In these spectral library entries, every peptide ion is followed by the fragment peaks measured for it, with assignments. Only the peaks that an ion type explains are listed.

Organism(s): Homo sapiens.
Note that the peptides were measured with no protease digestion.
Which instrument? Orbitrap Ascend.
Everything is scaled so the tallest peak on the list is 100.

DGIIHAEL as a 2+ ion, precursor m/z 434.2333
110.071 30 Imm-H
132.102 26 y1
145.061 16 a2
173.056 9 b2
173.092 4 int AE-CO
181.109 4 int HA-CO
201.087 6 int AE
209.104 37 int HA
223.155 13 int IH-CO
243.135 11 y2-H2O
251.151 99 int IH
258.145 11 a3
286.140 11 b3
320.136 18 int HAE-H2O
322.188 57 int IHA
338.146 24 int HAE
364.235 15 int IIH
421.257 5 int GIIH
451.230 60 y4-H2O
469.241 59 y4
508.289 5 a5
518.271 7 b5-H2O
536.279 15 b5
564.315 42 y5-H2O
579.326 6 a6
582.325 100 y5
589.310 14 b6-H2O
607.321 30 b6
695.409 22 y6
708.369 7 a7
718.353 20 b7-H2O
736.363 45 b7
752.430 11 y7
P(correct): 99%

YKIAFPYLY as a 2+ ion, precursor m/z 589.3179
120.081 38 Imm-F
136.076 52 Imm-Y
182.081 49 y1
233.129 24 int PY-CO
261.124 21 int PY
292.165 7 b2
295.166 30 y2
360.707 8 b6^2
374.208 19 int PYL
405.250 6 b3
408.192 6 int FPY
460.296 6 int KIAF
476.288 8 b4
555.283 20 y4
623.354 26 b5
692.415 12 a6
702.352 11 y5
720.409 14 b6
855.476 7 a7
883.473 100 b7
968.568 7 a8
996.555 35 b8
P(correct): 99%

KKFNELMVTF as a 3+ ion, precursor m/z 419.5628
120.081 100 Imm-F
129.102 9 b2^2
166.086 38 y1
249.126 4 y2-H2O
267.135 13 y2
380.721 5 b6^2
647.350 6 b5
732.442 11 a6
760.437 8 b6
891.473 27 b7
990.540 6 b8
P(correct): 99%

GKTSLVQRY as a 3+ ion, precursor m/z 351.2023
136.076 10 Imm-Y
182.082 3 y1
186.124 10 b2
285.168 10 b6-NH3^2
287.172 3 b3
321.157 5 y2-NH3
338.183 10 y2
356.192 5 b4-H2O
374.204 10 b4
430.267 2 int KTSL
433.738 21 y7^2
448.232 5 y3-H2O
449.215 19 y3-NH3
459.295 22 a5
466.242 100 y3
469.277 11 b5-H2O
487.289 18 b5
548.284 2 y4-NH3
565.310 35 y4
P(correct): 99%